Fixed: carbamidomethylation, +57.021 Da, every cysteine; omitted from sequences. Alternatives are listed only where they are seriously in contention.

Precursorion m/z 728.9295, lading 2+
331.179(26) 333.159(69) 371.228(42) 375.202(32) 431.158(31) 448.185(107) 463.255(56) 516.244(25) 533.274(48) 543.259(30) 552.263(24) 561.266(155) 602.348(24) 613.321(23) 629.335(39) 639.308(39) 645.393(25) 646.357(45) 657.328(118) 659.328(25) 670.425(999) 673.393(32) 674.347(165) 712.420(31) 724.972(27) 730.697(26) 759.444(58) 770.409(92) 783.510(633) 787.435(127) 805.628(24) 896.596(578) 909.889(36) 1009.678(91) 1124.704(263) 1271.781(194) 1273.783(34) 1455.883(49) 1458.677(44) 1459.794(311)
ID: NAFDLLLPK(hib)LAR [highly likely, 90%]
Mods: hydroxyisobutyrylation on K9
Molecular formula: C68H113N17O18
Calculated monoisotopic mass: 1455.8449 Da
Bond coverage: 6 of 11
Protein match: Adenylosuccinate lyase (Adsl, P54822)
Position in protein: 126-137
Taxon: Mus musculus
Neutral mass: 1455.844 Da
Residues whose order the peaks leave open: N1-A2, P8-R12
Marked peaks:
670.43 y5+
783.51 y6+ +L
896.60 y7+ +L
1009.68 y8+ +L
1124.70 y9+ +D
1271.78 y10+ +F
333.16 b3+ +NAF
448.19 b4+ +D
561.27 b5+ +L
674.35 b6+ +L
787.44 b7+ +L
431.16 b4-NH3+
543.26 b5-H2O+
657.33 b6-NH3+
770.41 b7-NH3+
533.27 a5+
646.36 a6+
759.44 a7+

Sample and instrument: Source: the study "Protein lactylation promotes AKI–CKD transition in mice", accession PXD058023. Species: Mus musculus. The sample: material: kidney. Enzymatic digestion was performed using trypsin. The data come from timsTOF Pro. Fragment peaks have been charge-reduced to 1+ wherever their charge could be determined.